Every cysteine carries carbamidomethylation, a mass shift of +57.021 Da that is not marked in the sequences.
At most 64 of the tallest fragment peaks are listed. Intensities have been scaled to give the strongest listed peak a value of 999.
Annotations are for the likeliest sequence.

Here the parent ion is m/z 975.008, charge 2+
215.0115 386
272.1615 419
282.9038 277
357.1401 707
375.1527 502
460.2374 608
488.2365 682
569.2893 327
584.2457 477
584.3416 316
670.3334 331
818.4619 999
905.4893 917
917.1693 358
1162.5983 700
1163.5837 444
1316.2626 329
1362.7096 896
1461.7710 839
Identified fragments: 818.46 [y7+]; 905.49 [y8+]; 1162.60 [y10+]; 1362.71 [y12+]; 1461.77 [y13+]; 375.15 [b4+]; 488.24 [b5+]; 357.14 [b4-H2O+]; 569.29 [b6-H2O+]; 670.33 [b7-H2O+]; 460.24 [a5+]; 272.16 [TGI internal]
Best candidate: TDTGIVTVEQSPSSSK[Lactyl]LK
Reliability: 35%
Measured neutral mass: 1948.001 Da

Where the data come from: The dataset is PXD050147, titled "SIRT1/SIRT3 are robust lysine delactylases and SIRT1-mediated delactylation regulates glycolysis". Taxon: Homo sapiens. Conditions of this sample: strain: HepG2; material: cells; health: hepatoblastoma; genotype: wild type; extract: lysine lactylation peptide enrichment (pan anti-Kla). The digesting enzyme was trypsin. Mass spectrometer Q Exactive HF, fragmentation HCD.